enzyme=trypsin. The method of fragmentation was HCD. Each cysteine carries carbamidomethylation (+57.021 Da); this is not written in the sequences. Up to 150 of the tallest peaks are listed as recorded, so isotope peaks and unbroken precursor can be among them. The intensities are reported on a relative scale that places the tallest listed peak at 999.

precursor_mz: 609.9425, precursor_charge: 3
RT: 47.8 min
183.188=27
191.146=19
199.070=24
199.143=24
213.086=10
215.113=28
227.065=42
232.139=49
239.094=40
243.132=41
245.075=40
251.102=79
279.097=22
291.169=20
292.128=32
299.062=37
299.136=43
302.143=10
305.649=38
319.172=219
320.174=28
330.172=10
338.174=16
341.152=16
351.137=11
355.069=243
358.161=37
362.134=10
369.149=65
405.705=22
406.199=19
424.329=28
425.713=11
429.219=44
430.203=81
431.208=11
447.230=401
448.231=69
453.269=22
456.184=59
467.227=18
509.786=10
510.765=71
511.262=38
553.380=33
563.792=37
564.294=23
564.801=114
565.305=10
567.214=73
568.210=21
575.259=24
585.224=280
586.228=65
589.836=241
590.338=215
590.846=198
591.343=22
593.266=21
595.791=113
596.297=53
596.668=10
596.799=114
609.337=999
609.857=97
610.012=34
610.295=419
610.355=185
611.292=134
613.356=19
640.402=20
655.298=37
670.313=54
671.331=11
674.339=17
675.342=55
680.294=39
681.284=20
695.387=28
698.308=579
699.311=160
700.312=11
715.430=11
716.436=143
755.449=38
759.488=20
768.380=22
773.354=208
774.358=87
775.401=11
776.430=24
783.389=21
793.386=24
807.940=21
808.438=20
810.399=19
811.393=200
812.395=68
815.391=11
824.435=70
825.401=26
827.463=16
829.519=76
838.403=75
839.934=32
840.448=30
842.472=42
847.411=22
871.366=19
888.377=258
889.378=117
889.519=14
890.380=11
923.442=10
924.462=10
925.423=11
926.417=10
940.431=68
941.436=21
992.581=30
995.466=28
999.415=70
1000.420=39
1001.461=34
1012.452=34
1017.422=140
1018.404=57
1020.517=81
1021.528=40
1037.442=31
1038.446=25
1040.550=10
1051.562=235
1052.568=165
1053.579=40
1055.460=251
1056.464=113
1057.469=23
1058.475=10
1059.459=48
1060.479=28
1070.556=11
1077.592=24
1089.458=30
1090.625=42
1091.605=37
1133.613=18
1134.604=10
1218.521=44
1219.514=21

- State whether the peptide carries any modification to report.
  Yes - carbamylation on the N-terminus.

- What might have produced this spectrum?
  * [Carbamyl]-STHSELLEDYYQSGR (0.99)

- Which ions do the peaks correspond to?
    232.139 y(2)
  319.172 y(3)
  447.230 y(4)
  305.649 y(5)^2+
  773.354 y(6)
  888.377 y(7)
  1017.422 y(8)
  369.149 b(3)
  456.184 b(4)
  585.224 b(5)
  698.308 b(6)
  811.393 b(7)
  406.199 b(7)^2+
  940.431 b(8)
  1055.460 b(9)
  1218.521 b(10)
  215.113 y(2)-NH3
  302.143 y(3)-NH3
  429.219 y(4)-H2O
  430.203 y(4)-NH3
  593.266 y(5)-NH3
  999.415 y(8)-H2O
  351.137 b(3)-H2O
  567.214 b(5)-H2O
  680.294 b(6)-H2O
  793.386 b(7)-H2O
  1037.442 b(9)-H2O
  341.152 a(3)
  670.313 a(6)
  227.065 ED-H2O internal
  243.132 EL internal
  245.075 ED internal
  251.102 DY-CO internal
  279.097 DY internal
  292.128 YQ internal
  358.161 LED internal
  320.174 y(3) iso1
  431.208 y(4)-NH3 iso1
  448.231 y(4) iso1
  586.228 b(5) iso1
  699.311 b(6) iso1
  700.312 b(6) iso2
  774.358 y(6) iso1
  812.395 b(7) iso1
  889.378 y(7) iso1
  890.380 y(7) iso2
  941.436 b(8) iso1
  1000.420 y(8)-H2O iso1
  1038.446 b(9)-H2O iso1
  1056.464 b(9) iso1
  1057.469 b(9) iso2
  1058.475 b(9) iso3
  1219.514 b(10) iso1

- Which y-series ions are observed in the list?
  y2, y3, y4, y5, y6, y7 and y8.

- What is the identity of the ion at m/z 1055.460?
  Identity of m/z 1055.460: b(9) - the first 9 residues (STHSELLED), charge 1+.

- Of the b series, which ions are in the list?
  b3, b4, b5, b6, b7, b8, b9 and b10.

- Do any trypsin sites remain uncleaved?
  The peptide contains none.